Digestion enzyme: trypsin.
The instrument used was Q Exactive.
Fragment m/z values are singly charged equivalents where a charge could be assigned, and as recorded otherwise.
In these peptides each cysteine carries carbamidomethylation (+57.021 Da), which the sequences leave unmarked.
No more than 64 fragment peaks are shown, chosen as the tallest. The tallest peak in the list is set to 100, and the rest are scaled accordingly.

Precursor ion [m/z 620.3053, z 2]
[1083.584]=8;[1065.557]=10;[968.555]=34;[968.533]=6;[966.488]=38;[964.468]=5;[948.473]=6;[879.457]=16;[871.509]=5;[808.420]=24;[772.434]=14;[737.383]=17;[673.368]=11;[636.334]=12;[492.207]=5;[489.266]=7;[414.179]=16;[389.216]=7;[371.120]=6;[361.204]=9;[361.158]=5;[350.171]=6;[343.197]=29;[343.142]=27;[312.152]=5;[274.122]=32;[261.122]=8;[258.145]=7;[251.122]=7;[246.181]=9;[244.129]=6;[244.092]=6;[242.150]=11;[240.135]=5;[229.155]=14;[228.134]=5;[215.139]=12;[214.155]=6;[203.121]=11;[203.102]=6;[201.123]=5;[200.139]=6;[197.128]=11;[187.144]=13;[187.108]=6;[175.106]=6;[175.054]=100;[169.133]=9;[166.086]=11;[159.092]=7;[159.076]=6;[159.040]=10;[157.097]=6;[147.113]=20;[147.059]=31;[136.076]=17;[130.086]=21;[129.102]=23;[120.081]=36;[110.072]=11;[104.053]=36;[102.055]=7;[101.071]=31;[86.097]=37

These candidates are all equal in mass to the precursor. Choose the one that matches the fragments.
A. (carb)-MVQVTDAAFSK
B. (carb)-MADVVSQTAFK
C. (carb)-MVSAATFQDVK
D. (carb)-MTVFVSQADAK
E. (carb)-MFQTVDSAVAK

Option C, (carb)-MVSAATFQDVK.

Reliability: fairly confident, 85%
Annotation: y1 147.113 | y2 246.181 | y3 361.204 | y4 489.266 | y5 636.334 | y6 737.383 | y7 808.420 | y8 879.457 | y9 966.488 | y10 1065.557 | b1 175.054 | b2 274.122 | b3 361.158 | y1-18 129.102 | y1-17 130.086 | y2-17 229.155 | y3-18 343.197 | y9-18 948.473 | b3-18 343.142 | b4-18 414.179 | a1 147.059 | internal SA 159.076 | internal VS 187.108 | internal VSA-18 240.135 | internal QD 244.092 | internal AAT 244.129 | internal VSA 258.145 | internal TFQD 492.207 | imm Q 101.071 | imm M 104.053 | imm F 120.081